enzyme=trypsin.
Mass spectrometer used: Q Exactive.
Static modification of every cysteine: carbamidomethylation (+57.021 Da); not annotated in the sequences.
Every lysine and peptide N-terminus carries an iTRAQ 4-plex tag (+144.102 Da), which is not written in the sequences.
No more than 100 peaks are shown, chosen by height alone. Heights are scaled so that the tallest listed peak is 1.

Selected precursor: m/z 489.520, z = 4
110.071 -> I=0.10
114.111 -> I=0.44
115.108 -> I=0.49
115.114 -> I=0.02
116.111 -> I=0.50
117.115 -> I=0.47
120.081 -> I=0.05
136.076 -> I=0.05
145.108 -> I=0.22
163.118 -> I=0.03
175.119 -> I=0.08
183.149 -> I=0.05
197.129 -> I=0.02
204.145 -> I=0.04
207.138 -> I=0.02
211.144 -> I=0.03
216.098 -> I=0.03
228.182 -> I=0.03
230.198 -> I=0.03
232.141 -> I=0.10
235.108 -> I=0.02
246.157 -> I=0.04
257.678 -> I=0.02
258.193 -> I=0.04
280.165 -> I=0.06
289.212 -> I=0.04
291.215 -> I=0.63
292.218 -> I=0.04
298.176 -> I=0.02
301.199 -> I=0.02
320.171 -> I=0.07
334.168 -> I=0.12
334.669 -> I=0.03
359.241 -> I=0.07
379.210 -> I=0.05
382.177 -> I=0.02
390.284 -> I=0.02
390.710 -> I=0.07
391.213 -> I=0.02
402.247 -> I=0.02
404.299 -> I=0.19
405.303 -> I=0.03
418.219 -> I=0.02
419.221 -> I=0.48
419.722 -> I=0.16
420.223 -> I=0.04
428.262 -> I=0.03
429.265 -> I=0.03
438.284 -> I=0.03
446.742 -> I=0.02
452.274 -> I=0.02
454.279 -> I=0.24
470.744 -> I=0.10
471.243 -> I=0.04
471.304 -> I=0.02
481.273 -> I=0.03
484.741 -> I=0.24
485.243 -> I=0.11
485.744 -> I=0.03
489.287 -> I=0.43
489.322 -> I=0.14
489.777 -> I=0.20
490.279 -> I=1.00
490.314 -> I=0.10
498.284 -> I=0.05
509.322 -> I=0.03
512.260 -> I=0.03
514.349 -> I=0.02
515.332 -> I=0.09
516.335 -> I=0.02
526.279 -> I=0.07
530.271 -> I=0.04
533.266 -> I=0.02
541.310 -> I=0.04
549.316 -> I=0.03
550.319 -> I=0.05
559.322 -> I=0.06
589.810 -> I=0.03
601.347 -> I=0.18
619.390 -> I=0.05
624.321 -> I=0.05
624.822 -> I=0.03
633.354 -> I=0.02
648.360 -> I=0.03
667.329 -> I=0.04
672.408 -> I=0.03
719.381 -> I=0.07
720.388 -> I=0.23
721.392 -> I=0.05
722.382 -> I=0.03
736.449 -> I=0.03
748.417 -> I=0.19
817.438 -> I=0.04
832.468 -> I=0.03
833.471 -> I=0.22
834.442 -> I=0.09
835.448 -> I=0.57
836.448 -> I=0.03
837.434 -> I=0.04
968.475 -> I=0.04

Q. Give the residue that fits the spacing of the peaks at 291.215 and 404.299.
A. A gap of 113.084 fits leucine or isoleucine (L/I), residue mass 113.084.

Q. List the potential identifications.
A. GSPGSHLGMPLSASQIK (very strong)

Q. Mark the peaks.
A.
291.215,y1
404.299,y2
619.390,y4
530.271,b5
667.329,b6
334.168,b6^2
390.710,b7^2
837.434,b8
419.221,b8^2
968.475,b9
484.741,b9^2
533.266,b10^2
589.810,b11^2
514.349,y3-18
515.332,y3-17
512.260,b5-18
624.321,b12-18^2
280.165,int PLS-18
298.176,int PLS
110.071,immonium H
145.108,cleaved tag
114.111,reporter ion
115.108,reporter ion
115.114,reporter ion
116.111,reporter ion
117.115,reporter ion
292.218,y1 iso1
334.669,b6^2 iso1
391.213,b7^2 iso1
405.303,y2 iso1
419.722,b8^2 iso1
420.223,b8^2 iso2
485.243,b9^2 iso1
485.744,b9^2 iso2
516.335,y3-17 iso1
624.822,b12-18^2 iso1

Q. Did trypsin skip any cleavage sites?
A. None.

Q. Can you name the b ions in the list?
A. b5, b6, b7, b8, b9, b10 and b11.